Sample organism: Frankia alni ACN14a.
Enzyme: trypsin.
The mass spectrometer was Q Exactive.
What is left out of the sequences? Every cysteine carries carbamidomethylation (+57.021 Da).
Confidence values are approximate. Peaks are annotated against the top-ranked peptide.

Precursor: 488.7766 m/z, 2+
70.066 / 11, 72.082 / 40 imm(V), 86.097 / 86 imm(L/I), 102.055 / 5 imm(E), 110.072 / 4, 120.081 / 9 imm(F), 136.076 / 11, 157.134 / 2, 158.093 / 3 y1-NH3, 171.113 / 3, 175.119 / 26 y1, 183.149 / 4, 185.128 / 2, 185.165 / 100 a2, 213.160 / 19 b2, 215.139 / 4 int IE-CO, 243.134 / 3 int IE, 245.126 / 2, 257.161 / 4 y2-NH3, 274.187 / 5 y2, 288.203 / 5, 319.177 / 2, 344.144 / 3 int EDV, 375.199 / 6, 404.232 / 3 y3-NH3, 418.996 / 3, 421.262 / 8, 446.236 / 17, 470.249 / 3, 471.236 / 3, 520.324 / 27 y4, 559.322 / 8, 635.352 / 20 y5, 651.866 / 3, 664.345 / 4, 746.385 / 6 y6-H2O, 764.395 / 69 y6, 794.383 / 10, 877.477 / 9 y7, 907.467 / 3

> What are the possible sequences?
VIEDVFVR
Match probability: 0.99
Apparently also in the isolation window: YTRPFELLAAER [z=3] - 375.199 [y3]; 446.236 [y4]; 559.322 [y5]; 794.383 [b6]; 907.467 [b7]